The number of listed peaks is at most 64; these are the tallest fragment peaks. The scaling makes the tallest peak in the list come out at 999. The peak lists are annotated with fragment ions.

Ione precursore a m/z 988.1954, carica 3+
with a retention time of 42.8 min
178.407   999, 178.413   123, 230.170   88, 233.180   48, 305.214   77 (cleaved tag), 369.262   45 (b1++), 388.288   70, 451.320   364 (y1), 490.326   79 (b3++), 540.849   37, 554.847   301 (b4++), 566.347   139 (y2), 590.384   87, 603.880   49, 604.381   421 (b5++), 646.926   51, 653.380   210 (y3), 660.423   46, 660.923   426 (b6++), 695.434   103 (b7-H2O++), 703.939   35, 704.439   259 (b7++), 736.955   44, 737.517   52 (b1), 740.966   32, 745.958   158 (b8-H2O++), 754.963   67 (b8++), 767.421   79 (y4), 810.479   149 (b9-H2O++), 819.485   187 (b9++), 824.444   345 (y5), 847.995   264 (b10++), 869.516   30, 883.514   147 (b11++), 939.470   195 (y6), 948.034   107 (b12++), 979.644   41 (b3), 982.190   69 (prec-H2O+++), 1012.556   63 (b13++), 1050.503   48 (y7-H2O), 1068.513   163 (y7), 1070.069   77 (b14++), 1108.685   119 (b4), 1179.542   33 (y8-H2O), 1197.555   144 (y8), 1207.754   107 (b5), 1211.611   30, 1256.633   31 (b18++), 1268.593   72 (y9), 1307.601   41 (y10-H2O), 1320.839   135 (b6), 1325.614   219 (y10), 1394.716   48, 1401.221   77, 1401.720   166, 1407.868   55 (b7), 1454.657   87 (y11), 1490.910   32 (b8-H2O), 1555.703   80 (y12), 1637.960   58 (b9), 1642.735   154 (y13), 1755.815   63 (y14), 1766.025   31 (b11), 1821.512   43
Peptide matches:
1) (tmtpro)-K(tmtpro)LEEVLSTEGAEEN(deam)GNSDK(tmtpro) - 0.99
Modified residues: a TMTpro tag on the N-terminus, a TMTpro tag on K1, deamidation on N14 and a TMTpro tag on K19
Chemical formula: C107[13C]21H211N25[15N]6O47
Calculated monoisotopic mass: 2961.5600 Da
Precursor mass error: +1.5 ppm
Matched intensity: 74%
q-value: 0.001
Protein: Protein phosphatase 1G (PPM1G, O15355)
Protein positions: 521-539
Precursor neutral mass: 2961.564 Da

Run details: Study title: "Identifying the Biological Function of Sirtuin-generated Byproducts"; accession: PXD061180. Origin (species): Homo sapiens. The study asks whether O-acetyl-ADP-ribose, a byproduct of sirtuin deacetylation, and related metabolites bind proteins. HCT116 cell lysates were treated with water or each metabolite, heated over a temperature gradient, and the soluble proteome was quantified in one TMTpro multiplex using a proteome integral solubility (PISA) assay. The runs are basic reversed-phase fractions of that single multiplex. Recorded for this sample: strain: HCT116; material: cell lysate; extract: soluble fraction after 48-58 °C heat gradient; multiplexed treatments: water control, O-acetyl-ADP-ribose, ADP-ribose, nicotinamide, NAD, AMP (1 mM each). The digestion used trypsin. The instrument was Orbitrap Fusion Lumos, and the fragmentation method was HCD.